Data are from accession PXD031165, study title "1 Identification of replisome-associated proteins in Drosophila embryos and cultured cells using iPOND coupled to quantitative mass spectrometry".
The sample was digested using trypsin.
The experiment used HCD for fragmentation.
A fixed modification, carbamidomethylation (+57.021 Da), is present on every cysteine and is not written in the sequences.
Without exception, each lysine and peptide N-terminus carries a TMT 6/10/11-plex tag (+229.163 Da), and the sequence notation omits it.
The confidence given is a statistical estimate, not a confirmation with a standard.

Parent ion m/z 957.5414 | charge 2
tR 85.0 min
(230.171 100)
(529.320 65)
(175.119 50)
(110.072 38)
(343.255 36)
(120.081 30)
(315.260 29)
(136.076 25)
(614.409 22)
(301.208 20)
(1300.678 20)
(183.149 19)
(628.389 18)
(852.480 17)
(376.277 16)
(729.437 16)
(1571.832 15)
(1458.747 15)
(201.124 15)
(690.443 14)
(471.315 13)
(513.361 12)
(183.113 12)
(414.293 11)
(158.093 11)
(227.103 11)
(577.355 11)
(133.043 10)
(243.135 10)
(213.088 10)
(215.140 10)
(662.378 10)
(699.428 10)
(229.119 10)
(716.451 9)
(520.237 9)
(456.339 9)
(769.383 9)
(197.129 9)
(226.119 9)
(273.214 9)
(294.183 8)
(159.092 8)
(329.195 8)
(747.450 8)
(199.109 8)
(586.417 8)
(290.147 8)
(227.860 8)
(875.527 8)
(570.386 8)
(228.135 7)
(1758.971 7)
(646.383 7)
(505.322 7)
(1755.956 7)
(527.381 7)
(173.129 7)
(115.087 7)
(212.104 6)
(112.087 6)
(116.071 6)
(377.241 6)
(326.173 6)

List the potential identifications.
ILGTPIQSIIETEDR [99%]

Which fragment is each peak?
ion	m/z
Imm-R-17	112.09
y(1)-17	158.09
y(1)	175.12
intact tag	230.17
y(2)	290.15
a(1)	315.26
b(1)	343.26
b(2)	456.34
b(3)	513.36
y(4)	520.24
a(4)	586.42
b(4)	614.41
y(11)	1300.68
y(13)	1458.75
y(14)	1571.83